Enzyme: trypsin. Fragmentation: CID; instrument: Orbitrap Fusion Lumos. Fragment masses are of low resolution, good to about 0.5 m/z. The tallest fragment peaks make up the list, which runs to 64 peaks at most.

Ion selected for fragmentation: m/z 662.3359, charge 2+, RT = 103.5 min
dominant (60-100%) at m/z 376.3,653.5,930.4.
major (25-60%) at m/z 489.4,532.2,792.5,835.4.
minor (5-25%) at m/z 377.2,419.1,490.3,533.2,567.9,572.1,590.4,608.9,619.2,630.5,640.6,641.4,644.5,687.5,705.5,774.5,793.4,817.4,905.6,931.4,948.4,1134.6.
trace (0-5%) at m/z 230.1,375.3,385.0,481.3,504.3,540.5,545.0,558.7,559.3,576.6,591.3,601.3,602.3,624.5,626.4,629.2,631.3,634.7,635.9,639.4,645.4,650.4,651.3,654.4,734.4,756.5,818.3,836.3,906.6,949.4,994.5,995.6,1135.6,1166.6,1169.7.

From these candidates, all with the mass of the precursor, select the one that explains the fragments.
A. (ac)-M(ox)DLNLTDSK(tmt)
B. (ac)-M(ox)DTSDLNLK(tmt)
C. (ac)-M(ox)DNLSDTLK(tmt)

(ac)-M(ox)DNLSDTLK(tmt), listed as C.

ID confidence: 0.99
Identified fragments:
376.3	y1
377.2	y1 isotope
419.1	b3
489.4	y2
490.3	y2 isotope
504.3	a4
532.2	b4
533.2	b4 isotope
567.9	y8++
590.4	y3
601.3	b5-H2O
619.2	b5
653.5	precursor-H2O++
687.5	y4-H2O
705.5	y4
734.4	b6
774.5	y5-H2O
792.5	y5
793.4	y5 isotope
817.4	b7-H2O
835.4	b7
836.3	b7 isotope
905.6	y6
906.6	y6 isotope
930.4	b8-H2O
948.4	b8
949.4	b8 isotope
1134.6	y8
1135.6	y8 isotope